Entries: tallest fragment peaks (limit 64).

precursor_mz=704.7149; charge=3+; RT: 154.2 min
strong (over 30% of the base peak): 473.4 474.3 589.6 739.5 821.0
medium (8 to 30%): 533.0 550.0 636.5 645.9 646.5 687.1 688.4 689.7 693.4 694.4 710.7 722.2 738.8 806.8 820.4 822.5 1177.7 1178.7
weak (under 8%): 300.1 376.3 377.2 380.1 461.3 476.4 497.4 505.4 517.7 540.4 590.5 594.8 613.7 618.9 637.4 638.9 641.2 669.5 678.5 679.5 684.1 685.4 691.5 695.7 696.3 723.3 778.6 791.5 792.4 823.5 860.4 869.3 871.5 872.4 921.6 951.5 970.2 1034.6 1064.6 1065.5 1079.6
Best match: [TMT6plex]-M[Oxidation]ATELSDAILEGYPK[TMT6plex], 0.99
Molecular formula: C88[13C]8H156N18[15N]2O30S | Theoretical neutral mass: 2111.1226 Da | Explained intensity: 47% | Cleavages seen: 10 of 14 | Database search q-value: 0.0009 | Neutral mass: 2111.123 Da
Assigned peaks: 376.3: y1, 473.4: y2, 474.3: y2 isotope, 497.4: b7(2+), 533.0: b8(2+), 589.6: b9(2+), 636.5: y3, 637.4: y3 isotope, 645.9: b10(2+), 678.5: b4, 693.4: y4, 694.4: y4 isotope, 710.7: b11(2+), 738.8: b12(2+), 791.5: b5, 820.4: b13(2+), 822.5: y5, 823.5: y5 isotope, 1064.6: b8, 1177.7: b9

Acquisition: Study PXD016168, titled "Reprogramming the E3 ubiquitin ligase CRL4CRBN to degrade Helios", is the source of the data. Organism(s): Homo sapiens. Experimental condition: run type: fraction series; strain: Jurkat; material: cells; health: T-cell acute lymphoblastic leukemia cell line; time: 4 hours; tmt channels: vehicle (DMSO) x3, ALV1 1 µM, ALV2 1 µM; fraction: 22. Digestion was done with trypsin. Instrument and fragmentation method: Orbitrap Fusion Lumos, CID. MS2 resolution: low (0.5 m/z tolerance).